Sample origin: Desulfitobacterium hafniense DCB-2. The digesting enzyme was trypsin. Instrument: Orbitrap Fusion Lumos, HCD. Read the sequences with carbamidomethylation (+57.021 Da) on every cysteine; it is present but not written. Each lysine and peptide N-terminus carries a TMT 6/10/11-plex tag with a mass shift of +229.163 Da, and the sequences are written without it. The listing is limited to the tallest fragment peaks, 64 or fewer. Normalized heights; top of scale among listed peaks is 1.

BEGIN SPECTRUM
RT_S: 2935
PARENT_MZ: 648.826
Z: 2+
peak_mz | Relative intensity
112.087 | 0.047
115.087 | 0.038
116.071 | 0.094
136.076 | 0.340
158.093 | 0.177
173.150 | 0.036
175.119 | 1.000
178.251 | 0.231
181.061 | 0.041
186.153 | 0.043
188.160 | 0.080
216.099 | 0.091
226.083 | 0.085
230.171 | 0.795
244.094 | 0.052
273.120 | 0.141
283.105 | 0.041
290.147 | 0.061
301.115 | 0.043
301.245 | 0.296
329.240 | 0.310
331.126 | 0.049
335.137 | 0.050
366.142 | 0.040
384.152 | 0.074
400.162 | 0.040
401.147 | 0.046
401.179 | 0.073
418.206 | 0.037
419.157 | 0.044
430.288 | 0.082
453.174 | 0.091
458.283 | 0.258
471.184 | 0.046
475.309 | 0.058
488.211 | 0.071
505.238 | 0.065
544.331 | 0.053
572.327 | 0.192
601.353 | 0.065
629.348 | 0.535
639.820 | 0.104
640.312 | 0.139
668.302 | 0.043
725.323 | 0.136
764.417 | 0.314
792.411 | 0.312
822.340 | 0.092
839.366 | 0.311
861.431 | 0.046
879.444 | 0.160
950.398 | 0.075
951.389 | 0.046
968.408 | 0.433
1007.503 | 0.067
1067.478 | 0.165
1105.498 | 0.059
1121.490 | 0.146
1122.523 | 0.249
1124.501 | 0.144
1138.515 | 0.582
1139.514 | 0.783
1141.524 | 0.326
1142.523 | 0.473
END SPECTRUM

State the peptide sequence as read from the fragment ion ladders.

Neutral mass 1295.637 Da (precursor m/z 648.826, 2+).

y ladder, read from the C-terminal end, beginning with water plus a proton (19.018):
y1 175.119: +156.101 = R
y2 290.147: +115.028 = D
y3 418.206: +128.059 = Q
y4 505.238: +87.032 = S
y5 668.302: +163.064 = Y
y6 725.323: +57.021 = G
y7 839.366: +114.043 = N
y8 968.408: +129.042 = E
Last y -> MH+ (whole peptide): 328.24 = V with the terminal +229.16

b-ion ladder, read starting at the N-terminus, from a single proton (1.007):
b1 329.240: +328.233 = V with the terminal +229.16
b2 458.283: +129.043 = E
b3 572.327: +114.044 = N
b4 629.348: +57.021 = G
b5 792.411: +163.063 = Y
b6 879.444: +87.033 = S
b7 1007.503: +128.059 = Q
b8 1122.523: +115.020 = D
Subtracting water and the last b ion from MH+: 156.11 = R

The matched peptide reads VENGYSQDR and has a calculated mass of 1295.631 Da.

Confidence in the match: 0.99
Ion assignments: y1 at 175.12, cleaved tag at 230.17, b4 at 629.35, y8 at 968.41, Y immonium at 136.08, a5 at 764.42, b5 at 792.41, y7 at 839.37, b1 at 329.24, a1 at 301.25, b2 at 458.28, b8 at 1122.52, b3 at 572.33, y1-NH3 at 158.09, b6 at 879.44, y2-NH3 at 273.12, prec-NH3 2+ at 640.31, y6 at 725.32, prec-H2O 2+ at 639.82, y7-NH3 at 822.34, internal-SQ at 216.10, internal-EN-H2O at 226.08, a2 at 430.29, y8-H2O at 950.40, y3-NH3 at 401.18, y4-NH3 at 488.21, b7 at 1007.50, a4 at 601.35, y4 at 505.24, y2 at 290.15, b8-NH3 at 1105.50, a3 at 544.33, internal-EN at 244.09, internal-NGY at 335.14, internal-SQD at 331.13, R-NH3 immonium at 112.09, y8-NH3 at 951.39, b6-H2O at 861.43, y5 at 668.30, internal-ENG at 301.12, internal-ENG-H2O at 283.11, y3 at 418.21